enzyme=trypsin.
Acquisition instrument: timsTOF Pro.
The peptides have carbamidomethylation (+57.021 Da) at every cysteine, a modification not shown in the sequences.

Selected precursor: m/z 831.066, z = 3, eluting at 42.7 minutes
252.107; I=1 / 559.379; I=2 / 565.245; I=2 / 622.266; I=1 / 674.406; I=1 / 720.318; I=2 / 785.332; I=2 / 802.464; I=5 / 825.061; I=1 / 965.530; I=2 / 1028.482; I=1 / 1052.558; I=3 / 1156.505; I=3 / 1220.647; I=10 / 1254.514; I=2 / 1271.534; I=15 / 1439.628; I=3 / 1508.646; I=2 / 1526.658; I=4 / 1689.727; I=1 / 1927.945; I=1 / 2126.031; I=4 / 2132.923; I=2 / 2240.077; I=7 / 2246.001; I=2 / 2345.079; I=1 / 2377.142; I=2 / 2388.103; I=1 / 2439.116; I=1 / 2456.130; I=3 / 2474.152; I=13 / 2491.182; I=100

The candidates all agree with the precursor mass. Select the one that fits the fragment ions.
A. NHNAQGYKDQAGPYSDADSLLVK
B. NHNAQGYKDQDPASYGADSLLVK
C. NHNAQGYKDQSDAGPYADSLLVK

B; NHNAQGYKDQDPASYGADSLLVK. How many b and y ions match? 13 for A, 22 for B and 13 for C.

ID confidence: 0.99
Ions assigned: 559.379: y5, 674.406: y6, 802.464: y8, 965.530: y9, 1052.558: y10, 1220.647: y12, 2126.031: y20, 2240.077: y21, 2377.142: y22, 252.107: b2, 565.245: b5, 622.266: b6, 785.332: b7, 1156.505: b10, 1271.534: b11, 1439.628: b13, 720.318: b13++, 1526.658: b14, 1689.727: b15, 2132.923: b20, 2246.001: b21, 2345.079: b22, 1254.514: b11-NH3, 1508.646: b14-H2O, 825.061: p-H2O+++, 2491.182: p